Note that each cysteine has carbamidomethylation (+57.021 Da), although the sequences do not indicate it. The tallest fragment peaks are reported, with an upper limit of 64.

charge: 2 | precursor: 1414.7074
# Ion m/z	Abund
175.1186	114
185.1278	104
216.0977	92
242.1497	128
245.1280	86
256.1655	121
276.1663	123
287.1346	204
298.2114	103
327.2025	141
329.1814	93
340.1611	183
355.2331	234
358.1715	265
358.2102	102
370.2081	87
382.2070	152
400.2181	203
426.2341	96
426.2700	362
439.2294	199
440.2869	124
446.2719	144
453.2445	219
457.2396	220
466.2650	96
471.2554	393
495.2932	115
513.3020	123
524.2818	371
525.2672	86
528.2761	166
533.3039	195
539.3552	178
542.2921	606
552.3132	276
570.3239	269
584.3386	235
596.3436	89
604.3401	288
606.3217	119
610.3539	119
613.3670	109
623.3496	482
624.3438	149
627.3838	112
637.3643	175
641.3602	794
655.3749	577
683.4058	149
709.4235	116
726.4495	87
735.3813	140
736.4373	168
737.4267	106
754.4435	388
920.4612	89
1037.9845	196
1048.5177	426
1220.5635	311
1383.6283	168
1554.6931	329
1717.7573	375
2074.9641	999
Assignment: LAISQAAVPFIYGNYGDQNAMASGITR
Est. probability: 99%
PTMs: none
Chemical formula: C125H194N34O39S
Mass error: +1.4 ppm
Observed mass: 2827.400 Da
Residues the ladder does not order: L1-A2, S4-Q5, P9-I11, G13-N14, G16-D17, N19-A20, G24-I25
Peak assignments: 175.1186 y1; 185.1278 b2; 216.0977 int. SQ; 242.1497 int. AAV; 245.1280 int. PF; 276.1663 y2; 287.1346 int. SQA; 298.2114 b3; 329.1814 int. ISQ; 358.1715 int. SQAA; 358.2102 int. PFI; 370.2081 int. QAAV; 400.2181 int. AISQ; 446.2719 y4; 495.2932 b5-H2O; 513.3020 b5; 533.3039 y5; 584.3386 b6; 604.3401 y6; 627.3838 a7; 637.3643 b7-H2O; 655.3749 b7; 726.4495 a8; 735.3813 y7; 736.4373 b8-H2O; 754.4435 b8; 920.4612 y9; 1037.9845 y19(2+); 1048.5177 y10; 1220.5635 y12; 1383.6283 y13; 1554.6931 y15; 1717.7573 y16; 2074.9641 y19

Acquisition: Sample details: organism: microbial mat metagenome (Epsilon- and Gammaproteobacteria); material: filamentous microbial biofilm; setting: shallow-water marine gas vent, about 3 m depth; extract: total protein, Laemmli buffer and urea, in-gel trypsin digest; method: label-free nanoLC-MS/MS, C18, Q Exactive HF, data-dependent acquisition. Enzyme: trypsin.